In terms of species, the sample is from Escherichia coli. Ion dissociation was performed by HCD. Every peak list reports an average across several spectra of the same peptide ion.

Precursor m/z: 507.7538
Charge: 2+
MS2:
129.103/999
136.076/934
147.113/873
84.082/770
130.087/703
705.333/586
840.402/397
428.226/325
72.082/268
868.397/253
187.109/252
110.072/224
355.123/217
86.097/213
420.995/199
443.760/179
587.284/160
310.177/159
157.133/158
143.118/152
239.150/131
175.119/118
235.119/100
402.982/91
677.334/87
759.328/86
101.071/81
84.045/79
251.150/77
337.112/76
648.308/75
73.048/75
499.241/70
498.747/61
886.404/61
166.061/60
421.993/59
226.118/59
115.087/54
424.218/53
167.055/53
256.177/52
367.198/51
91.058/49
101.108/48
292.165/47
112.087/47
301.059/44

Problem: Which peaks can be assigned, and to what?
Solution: y1 (147.11); y2 (310.18); y3 (367.20); y4 (424.22); y5 (587.28); y7 (759.33); b2 (256.18); b4 (428.23); b6 (648.31); b7 (705.33); b8 (868.40); y1-H2O (129.10); y1-NH3 (130.09); y2-H2O (292.17); b2-NH3 (239.15); a7 (677.33); a8 (840.40); precursor-H2O++ (498.75); precursor-NH3++ (499.24); V immonium (72.08); K-NH3 immonium (84.08); K immonium (101.11); R-NH3 immonium (112.09); Y immonium (136.08)

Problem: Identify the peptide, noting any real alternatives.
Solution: VRGDYGGYK (prob. 99%)

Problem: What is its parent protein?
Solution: 1,4-dihydroxy-2-naphthoyl-CoA synthase (menB, P0ABU0), residues 90 to 98.

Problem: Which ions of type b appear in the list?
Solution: b2, b4, b6, b7 and b8.